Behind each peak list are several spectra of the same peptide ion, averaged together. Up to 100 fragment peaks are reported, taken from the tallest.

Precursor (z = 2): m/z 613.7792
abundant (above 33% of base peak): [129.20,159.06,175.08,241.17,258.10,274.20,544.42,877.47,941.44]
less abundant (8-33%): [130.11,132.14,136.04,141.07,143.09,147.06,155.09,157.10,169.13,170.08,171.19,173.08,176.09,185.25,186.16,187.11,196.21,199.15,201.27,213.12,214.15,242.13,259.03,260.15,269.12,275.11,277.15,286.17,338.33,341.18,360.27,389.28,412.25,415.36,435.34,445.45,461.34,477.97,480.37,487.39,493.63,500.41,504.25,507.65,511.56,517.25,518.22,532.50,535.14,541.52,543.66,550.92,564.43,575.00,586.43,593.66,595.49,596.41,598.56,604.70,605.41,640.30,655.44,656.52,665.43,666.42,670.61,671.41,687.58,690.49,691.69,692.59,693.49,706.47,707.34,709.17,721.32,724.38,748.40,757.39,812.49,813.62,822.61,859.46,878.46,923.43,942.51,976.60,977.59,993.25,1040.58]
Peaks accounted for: y1+ +R = 175.08 | y2+ +V = 274.20 | y3+ +D = 389.28 | y4+ +E = 518.22 | y5+ +F = 665.43 | y6+ +M[Oxidation] = 812.49 | y7+ +E = 941.44 | y8+ +V = 1040.58 | b2+ +WV = 286.17 | b3+ +E = 415.36 | y1-H2O+ = 157.10 | a2+ = 258.10 | y5+ 13C = 666.42 | y7+ 13C = 942.51
Shortlist: {"WVEM[Oxidation]FEDVR": "very high, 99%"}
Mods: oxidation on M4 | Explained intensity: 25% | Backbone bonds with an ion: 8 of 8 | Residues whose order the peaks leave open: none

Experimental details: organism=Zea mays. Fragment ions were generated by HCD. Fragment masses are of low resolution, good to about 0.5 m/z.